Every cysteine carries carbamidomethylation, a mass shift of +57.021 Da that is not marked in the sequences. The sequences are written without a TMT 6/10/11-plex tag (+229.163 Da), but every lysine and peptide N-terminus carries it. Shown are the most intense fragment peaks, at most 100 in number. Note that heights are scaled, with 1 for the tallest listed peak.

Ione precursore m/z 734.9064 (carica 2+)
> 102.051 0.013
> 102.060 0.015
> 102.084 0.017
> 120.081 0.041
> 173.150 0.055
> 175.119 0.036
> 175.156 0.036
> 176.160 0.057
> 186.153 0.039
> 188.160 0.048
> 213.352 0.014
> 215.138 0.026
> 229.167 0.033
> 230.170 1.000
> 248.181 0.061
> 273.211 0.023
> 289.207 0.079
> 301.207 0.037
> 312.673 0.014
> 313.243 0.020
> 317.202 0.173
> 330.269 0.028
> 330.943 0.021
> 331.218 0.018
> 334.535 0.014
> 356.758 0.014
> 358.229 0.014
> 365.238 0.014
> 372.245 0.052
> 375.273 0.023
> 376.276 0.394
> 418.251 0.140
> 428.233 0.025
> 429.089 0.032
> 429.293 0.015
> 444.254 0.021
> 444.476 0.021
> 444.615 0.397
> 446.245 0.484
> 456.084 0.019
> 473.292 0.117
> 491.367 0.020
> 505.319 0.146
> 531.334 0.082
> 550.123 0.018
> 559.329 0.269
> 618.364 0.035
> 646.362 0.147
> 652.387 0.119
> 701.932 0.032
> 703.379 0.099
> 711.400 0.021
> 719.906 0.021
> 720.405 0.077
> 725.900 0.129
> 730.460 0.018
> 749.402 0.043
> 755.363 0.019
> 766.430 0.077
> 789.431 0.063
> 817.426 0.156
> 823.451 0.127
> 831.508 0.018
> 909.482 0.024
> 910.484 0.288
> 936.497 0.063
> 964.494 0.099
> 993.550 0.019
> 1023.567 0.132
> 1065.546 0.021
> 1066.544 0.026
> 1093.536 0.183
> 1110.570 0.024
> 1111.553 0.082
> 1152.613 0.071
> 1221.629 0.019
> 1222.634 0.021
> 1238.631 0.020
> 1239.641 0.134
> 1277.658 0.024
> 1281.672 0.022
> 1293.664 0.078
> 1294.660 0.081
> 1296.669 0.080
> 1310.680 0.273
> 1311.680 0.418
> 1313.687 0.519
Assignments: 230.170 -> tag ion, 446.245 -> b2, 376.276 -> y1, 910.484 -> y6, 559.329 -> b3, 1093.536 -> b8, 317.202 -> b1, 817.426 -> b6, 646.362 -> b4, 505.319 -> y2, 418.251 -> a2, 1023.567 -> y7, 725.900 -> p-H2O 2+, 823.451 -> y5, 652.387 -> y3, 964.494 -> b7, 703.379 -> b5, 531.334 -> a3, 289.207 -> a1, 766.430 -> y4, 1152.613 -> y8, 789.431 -> a6, 936.497 -> a7, 749.402 -> y4-NH3, 120.081 -> Imm-F, 618.364 -> a4, 1066.544 -> a8 iso1, 428.233 -> b2-H2O, 1065.546 -> a8
Suggested sequence: SELSGNFEK
Confidence in the match: 0.99
Elemental formula: C59[13C]8H107N13[15N]2O21; Theoretical neutral mass: 1467.7975 Da; Precursor mass error: +0.5 ppm; Cleavages seen: 8 of 8; Residues the ladder does not order: none

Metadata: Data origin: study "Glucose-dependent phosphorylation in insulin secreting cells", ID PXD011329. The biological source of the sample is Rattus norvegicus. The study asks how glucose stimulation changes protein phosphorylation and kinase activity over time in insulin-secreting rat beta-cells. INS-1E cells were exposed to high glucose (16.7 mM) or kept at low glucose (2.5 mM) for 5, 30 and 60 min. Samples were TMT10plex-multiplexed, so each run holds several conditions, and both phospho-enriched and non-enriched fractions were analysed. Conditions of this sample: strain: INS-1E; material: cell lysate; medium: Krebs-Ringer bicarbonate HEPES buffer; multiplexed conditions: high glucose 16.7 mM and low glucose 2.5 mM at 5, 30 and 60 min. The peptides result from digestion with trypsin. Note that the instrument was LTQ Orbitrap Elite.